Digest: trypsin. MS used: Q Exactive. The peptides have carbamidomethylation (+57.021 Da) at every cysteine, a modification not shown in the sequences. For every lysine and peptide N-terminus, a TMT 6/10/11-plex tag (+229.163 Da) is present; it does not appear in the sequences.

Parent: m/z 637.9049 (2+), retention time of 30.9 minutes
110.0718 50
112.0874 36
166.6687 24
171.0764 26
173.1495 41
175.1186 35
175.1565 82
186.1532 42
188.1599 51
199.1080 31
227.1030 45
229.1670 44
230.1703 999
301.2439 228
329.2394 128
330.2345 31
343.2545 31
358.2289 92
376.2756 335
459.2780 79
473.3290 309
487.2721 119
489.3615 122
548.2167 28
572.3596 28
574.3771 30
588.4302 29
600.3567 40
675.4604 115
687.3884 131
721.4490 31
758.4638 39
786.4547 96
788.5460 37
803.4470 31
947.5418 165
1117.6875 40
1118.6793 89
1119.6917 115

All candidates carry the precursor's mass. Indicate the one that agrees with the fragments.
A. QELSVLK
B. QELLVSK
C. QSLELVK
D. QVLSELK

Candidate A, QELSVLK. Totals of matched b and y ions: 10 for A, 6 for B, 4 for C and 4 for D.

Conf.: 99%
Labelled peaks:
- 230.1703: tag ion
- 330.2345: a(1)
- 358.2289: b(1)
- 376.2756: y(1)
- 459.2780: a(2)
- 487.2721: b(2)
- 489.3615: y(2)
- 572.3596: a(3)
- 588.4302: y(3)
- 600.3567: b(3)
- 675.4604: y(4)
- 687.3884: b(4)
- 758.4638: a(5)
- 786.4547: b(5)
- 788.5460: y(5)
Probably co-isolated: VPEFTPK (2+), giving y(2) 473.3290, y(3) 574.3771, y(4) 721.4490, b(5) 803.4470, y(6) 947.5418